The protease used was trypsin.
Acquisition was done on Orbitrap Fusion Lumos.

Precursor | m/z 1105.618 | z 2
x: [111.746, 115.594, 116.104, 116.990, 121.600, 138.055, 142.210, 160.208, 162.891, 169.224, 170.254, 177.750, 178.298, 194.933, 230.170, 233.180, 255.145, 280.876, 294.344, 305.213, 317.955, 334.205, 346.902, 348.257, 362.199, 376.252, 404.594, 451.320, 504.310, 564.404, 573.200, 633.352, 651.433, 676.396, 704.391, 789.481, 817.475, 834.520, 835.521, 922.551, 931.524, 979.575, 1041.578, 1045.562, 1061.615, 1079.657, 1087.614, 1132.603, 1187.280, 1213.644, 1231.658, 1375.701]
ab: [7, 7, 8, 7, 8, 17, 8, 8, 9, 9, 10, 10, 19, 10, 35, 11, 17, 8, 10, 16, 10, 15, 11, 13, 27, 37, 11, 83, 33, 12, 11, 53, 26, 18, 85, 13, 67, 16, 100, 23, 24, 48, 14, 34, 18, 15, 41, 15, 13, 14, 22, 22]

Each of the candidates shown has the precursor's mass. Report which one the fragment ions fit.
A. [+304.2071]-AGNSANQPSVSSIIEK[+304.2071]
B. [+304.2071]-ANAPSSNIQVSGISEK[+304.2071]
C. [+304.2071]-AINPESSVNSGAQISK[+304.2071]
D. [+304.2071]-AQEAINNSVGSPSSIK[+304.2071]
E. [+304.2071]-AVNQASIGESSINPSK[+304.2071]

[+304.2071]-AQEAINNSVGSPSSIK[+304.2071] (D). Ion matches (b and y): 3 for A, 2 for B, 3 for C, 16 for D and 2 for E.

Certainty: 99%
Fragment assignments:
451.320,y1
564.404,y2
651.433,y3
835.521,y5
922.551,y6
979.575,y7
376.252,b1
504.310,b2
633.352,b3
704.391,b4
817.475,b5
931.524,b6
1045.562,b7
1132.603,b8
1231.658,b9
1375.701,b11
1061.615,y8-NH3
1213.644,b9-H2O
348.257,a1
676.396,a4
789.481,a5
305.213,intact tag